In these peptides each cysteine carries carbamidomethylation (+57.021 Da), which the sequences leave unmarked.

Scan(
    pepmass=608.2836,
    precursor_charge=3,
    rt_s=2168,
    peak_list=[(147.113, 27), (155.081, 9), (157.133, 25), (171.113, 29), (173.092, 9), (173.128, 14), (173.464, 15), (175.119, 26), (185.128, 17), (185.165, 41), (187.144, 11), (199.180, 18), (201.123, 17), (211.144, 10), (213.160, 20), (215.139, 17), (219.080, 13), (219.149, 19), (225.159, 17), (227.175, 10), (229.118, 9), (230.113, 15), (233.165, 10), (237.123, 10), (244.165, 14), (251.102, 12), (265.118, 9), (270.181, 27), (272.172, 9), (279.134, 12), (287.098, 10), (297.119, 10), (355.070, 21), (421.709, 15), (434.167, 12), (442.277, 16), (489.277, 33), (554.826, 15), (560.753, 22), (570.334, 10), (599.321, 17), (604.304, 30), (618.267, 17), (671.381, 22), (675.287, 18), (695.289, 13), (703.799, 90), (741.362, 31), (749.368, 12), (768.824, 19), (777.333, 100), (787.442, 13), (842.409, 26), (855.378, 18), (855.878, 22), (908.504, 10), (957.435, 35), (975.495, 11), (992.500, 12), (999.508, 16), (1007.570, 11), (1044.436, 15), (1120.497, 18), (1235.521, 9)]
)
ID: LGVFGNDYDTHDGTGVR (99%)
Modifications: none
Elemental formula: C78H115N23O28
Matched intensity: 50%
Observed mass: 1821.829 Da
Specificity: one end was not made by the enzyme
Order not fixed by the main ion series: G13-V16
Marked peaks:
- y14^2+, 777.333
- y13^2+, 703.799
- y9, 957.435
- y5, 489.277
- y7, 741.362
- y6, 604.304
- b2, 171.113
- b3, 270.181
- y8, 842.409
- y1, 175.119
- y16^2+ iso1, 855.878
- y10^2+, 560.753
- y14-NH3^2+, 768.824
- y16^2+, 855.378
- y12^2+, 675.287
- y10, 1120.497
- y11^2+, 618.267
- y8^2+, 421.709
- y13-NH3^2+, 695.289
- int. FGND, 434.167
- int. GND, 287.098
- y11, 1235.521

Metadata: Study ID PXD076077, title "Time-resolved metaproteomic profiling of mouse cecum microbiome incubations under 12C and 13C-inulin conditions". Digestion protease: trypsin. Precursors were fragmented using HCD; instrument: Orbitrap Fusion.